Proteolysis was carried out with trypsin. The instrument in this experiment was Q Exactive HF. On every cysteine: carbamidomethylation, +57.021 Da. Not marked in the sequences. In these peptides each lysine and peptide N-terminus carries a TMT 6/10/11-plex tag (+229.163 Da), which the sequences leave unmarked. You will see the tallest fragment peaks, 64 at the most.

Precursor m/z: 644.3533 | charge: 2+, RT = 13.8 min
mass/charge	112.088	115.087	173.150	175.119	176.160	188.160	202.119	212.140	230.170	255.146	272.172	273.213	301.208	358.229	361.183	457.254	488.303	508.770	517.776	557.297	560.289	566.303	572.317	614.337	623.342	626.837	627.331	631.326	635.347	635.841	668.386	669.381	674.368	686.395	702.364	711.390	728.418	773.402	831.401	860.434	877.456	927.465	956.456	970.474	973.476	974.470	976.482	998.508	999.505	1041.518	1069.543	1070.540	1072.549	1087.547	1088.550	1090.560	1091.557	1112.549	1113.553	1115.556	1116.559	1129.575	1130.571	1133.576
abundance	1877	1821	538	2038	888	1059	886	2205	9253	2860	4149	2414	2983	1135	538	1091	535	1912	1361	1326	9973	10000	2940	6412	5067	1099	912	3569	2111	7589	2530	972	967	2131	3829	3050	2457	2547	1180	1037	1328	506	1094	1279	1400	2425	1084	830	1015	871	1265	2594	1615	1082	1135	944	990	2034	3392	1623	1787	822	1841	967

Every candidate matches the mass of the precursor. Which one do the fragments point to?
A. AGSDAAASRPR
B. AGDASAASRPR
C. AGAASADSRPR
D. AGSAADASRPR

(A)

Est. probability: 99%
What each peak is: 112.088 [imm. R-17] | 175.119 [y1] | 230.170 [intact tag] | 255.146 [y2-17] | 272.172 [y2] | 273.213 [a1] | 301.208 [b1] | 358.229 [b2] | 508.770 [b9^2+] | 557.297 [b10^2+] | 560.289 [b4] | 631.326 [b5] | 635.347 [precursor-18^2+] | 635.841 [precursor-17^2+] | 674.368 [a6] | 702.364 [b6] | 711.390 [y7-17] | 728.418 [y7] | 773.402 [b7] | 860.434 [b8] | 970.474 [y10-17] | 999.505 [b9-17]